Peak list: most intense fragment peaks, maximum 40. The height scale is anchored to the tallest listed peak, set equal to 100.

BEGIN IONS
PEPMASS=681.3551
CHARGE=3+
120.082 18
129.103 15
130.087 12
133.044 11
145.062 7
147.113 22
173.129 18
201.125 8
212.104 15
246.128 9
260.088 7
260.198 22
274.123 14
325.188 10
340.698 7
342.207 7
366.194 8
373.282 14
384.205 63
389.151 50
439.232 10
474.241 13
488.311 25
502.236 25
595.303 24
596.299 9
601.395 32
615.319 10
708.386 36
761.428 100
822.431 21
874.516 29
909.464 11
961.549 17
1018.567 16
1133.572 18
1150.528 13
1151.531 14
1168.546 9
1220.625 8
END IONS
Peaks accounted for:
761.428 y_6+
384.205 b_3+
389.151 internal C(+57.02)LD
708.386 b_6+
601.395 y_5+
874.516 y_7+
488.311 y_4+
502.236 internal IC(+57.02)LD
595.303 b_5+
147.113 y_1+
260.198 y_2+
822.431 b_7+
173.129 internal SI-CO
120.082 Imm-F
961.549 y_8+
1018.567 y_9+
212.104 internal PN
129.103 y_1-H2O+
373.282 y_3+
274.123 internal IC(+57.02)
1151.531 b_11-H2O+ 13C
1150.528 b_11-H2O+
474.241 internal SIC(+57.02)L
130.087 y_1-NH3+
133.044 Imm-C(cam)
909.464 b_8+
439.232 internal PNIN
325.188 internal PNI
1168.546 b_11+
246.128 internal IC(+57.02)-CO
366.194 b_3-H2O+
1220.625 y_11+
201.125 internal SI
145.062 internal GS
260.088 internal SN(+0.98)G
342.207 internal LDI
Rank 1: VFHPNINSN(+0.98)GSIC(+57.02)LDILK (prob. 99%)
Modified residues: deamidation on N9 and carbamidomethylation on C13
Theoretical neutral mass: 2041.0303 Da
Error: +6.5 ppm
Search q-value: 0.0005
Measured neutral mass: 2041.043 Da

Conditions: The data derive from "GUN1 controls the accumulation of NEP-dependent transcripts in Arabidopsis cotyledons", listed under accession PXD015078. Source species: Arabidopsis thaliana. Recorded for this sample: strain: Col-0; genotype: wild type; material: seedlings (cotyledons); treatment: none (no lincomycin); time: 6 days after sowing; extract: soluble protein fraction. Peptides were generated by digestion with trypsin. What were the spectra measured on? Q Exactive.